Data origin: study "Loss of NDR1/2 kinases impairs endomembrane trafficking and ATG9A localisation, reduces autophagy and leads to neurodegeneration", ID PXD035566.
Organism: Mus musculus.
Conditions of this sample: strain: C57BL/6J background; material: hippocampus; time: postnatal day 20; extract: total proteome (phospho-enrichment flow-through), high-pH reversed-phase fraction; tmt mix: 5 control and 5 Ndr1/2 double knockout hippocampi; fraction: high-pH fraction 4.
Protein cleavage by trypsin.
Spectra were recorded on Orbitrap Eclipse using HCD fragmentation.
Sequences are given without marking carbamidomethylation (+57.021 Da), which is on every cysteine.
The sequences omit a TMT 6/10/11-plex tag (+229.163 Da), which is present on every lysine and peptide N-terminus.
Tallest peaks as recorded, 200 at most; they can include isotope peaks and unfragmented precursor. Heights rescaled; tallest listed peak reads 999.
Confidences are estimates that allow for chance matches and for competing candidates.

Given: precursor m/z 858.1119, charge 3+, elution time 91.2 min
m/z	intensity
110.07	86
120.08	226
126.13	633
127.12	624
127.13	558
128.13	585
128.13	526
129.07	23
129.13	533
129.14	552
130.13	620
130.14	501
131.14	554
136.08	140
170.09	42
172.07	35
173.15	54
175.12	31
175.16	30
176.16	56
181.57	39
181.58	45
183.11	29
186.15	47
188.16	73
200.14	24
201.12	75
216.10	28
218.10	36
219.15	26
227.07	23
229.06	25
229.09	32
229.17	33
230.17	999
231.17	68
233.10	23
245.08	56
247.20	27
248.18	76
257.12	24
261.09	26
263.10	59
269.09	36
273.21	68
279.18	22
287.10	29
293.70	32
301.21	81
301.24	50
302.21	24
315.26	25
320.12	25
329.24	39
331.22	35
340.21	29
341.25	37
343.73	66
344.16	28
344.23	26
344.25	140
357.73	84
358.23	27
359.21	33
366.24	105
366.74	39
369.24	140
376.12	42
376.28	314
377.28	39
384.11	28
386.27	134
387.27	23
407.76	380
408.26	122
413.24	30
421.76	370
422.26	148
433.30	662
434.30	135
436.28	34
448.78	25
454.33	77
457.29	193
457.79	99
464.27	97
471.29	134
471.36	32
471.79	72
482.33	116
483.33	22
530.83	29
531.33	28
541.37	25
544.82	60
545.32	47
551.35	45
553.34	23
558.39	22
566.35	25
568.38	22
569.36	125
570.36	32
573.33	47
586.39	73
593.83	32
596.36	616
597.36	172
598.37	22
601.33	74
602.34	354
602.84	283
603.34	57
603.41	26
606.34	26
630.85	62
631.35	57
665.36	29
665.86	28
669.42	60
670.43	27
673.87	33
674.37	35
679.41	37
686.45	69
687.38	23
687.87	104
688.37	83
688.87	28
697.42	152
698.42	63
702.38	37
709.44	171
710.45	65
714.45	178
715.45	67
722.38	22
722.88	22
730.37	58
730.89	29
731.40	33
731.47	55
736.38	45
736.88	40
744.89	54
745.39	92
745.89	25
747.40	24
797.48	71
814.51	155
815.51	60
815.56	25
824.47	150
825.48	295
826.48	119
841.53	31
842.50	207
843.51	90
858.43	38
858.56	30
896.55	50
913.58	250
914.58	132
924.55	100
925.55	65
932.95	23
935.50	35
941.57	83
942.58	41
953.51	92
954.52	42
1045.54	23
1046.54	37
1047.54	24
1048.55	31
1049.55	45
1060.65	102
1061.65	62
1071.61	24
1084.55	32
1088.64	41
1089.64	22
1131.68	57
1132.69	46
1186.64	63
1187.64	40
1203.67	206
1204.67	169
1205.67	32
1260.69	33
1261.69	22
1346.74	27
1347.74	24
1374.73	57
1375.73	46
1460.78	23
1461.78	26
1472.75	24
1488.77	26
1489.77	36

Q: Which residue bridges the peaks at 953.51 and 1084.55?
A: A gap of 131.04 fits methionine (M), residue mass 131.04.

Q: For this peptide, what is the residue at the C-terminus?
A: Lysine, K.

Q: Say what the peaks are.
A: 230.17 -> tag ion, 433.30 -> y_2, 126.13 -> reporter, 127.12 -> reporter, 130.13 -> reporter, 596.36 -> y_3, 128.13 -> reporter, 127.13 -> reporter, 131.14 -> reporter, 129.14 -> reporter, 129.13 -> reporter, 128.13 -> reporter, 130.14 -> reporter, 421.76 -> b_5++, 602.34 -> b_8++, 376.28 -> y_1, 825.48 -> b_5-NH3, 602.84 -> b_8++ M+1, 913.58 -> a_6, 120.08 -> immonium F, 842.50 -> b_5, 1203.67 -> b_8, 714.45 -> b_4, 597.36 -> y_3 M+1, 709.44 -> y_4, 1204.67 -> b_8 M+1, 814.51 -> a_5, 697.42 -> b_4-NH3, 824.47 -> y_5, 422.26 -> b_5++ M+1, 136.08 -> immonium Y, 434.30 -> y_2 M+1, 386.27 -> b_1, 471.29 -> b_6++, 914.58 -> a_6 M+1, 569.36 -> b_3-NH3, 826.48 -> b_5-NH3 M+1, 482.33 -> b_2-NH3, 687.87 -> b_10++, 1060.65 -> a_7, 924.55 -> b_6-NH3, 745.39 -> b_11++ M+1, 953.51 -> y_6, 843.51 -> b_5 M+1, 357.73 -> b_4++, 941.57 -> b_6, 688.37 -> b_10++ M+1, 201.12 -> int IS, 586.39 -> b_3, 471.79 -> b_6++ M+1, 686.45 -> a_4, 231.17 -> tag ion M+1, 715.45 -> b_4 M+1, 925.55 -> b_6-NH3 M+1, 710.45 -> y_4 M+1, 1186.64 -> b_8-NH3, 698.42 -> b_4-NH3 M+1, 630.85 -> b_9++, 1061.65 -> a_7 M+1, 815.51 -> a_5 M+1, 544.82 -> b_7++, 263.10 -> int FD, 603.34 -> b_8++ M+2, 1374.73 -> b_10, 631.35 -> b_9++ M+1, 245.08 -> int ED, 744.89 -> b_11++, 545.32 -> b_7++ M+1, 1375.73 -> b_10 M+1, 736.38 -> b_11-NH3++, 376.12 -> int MED, 954.52 -> y_6 M+1, 1088.64 -> b_7, 942.58 -> b_6 M+1, 736.88 -> b_11-NH3++ M+1, 1187.64 -> b_8-NH3 M+1, 377.28 -> y_1 M+1, 1489.77 -> b_11 M+1, 172.07 -> int GN, 935.50 -> y_6-H2O, 1260.69 -> b_9, 1084.55 -> y_7, 570.36 -> b_3-NH3 M+1, 293.70 -> b_3++, 593.83 -> b_8-NH3++, 229.09 -> int NN, 1205.67 -> b_8 M+2, 471.36 -> a_2, 413.24 -> b_5-NH3++, 183.11 -> int IS-H2O, 287.10 -> int DGN, 216.10 -> int SQ, 688.87 -> b_10++ M+2, 344.16 -> int SQQ, 358.23 -> b_4++ M+1, 1346.74 -> a_10, 261.09 -> int ME, 1461.78 -> a_11 M+1, 1488.77 -> b_11, 320.12 -> int FDG, 745.89 -> b_11++ M+2, 1071.61 -> b_7-NH3, 1347.74 -> a_10 M+1, 257.12 -> int QQ, 233.10 -> int ME-CO, 227.07 -> int ED-H2O, 387.27 -> b_1 M+1, 1460.78 -> a_11, 1261.69 -> b_9 M+1, 558.39 -> a_3, 568.38 -> b_3-H2O, 1089.64 -> b_7 M+1, 483.33 -> b_2-NH3 M+1, 598.37 -> y_3 M+2

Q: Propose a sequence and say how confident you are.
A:
1. RISQQVFDGNNMEDIYGK - firm, 99%

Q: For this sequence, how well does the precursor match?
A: Calculation gives m/z 858.1125, hence an error of -0.7 ppm.

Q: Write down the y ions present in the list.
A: y1, y2, y3, y4, y5, y6 and y7.

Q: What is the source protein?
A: Mannose-6-phosphate isomerase (Mpi, Q924M7), residues 219 to 236.

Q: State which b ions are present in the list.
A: b1, b3, b4, b5, b6, b7, b8, b9, b10 and b11.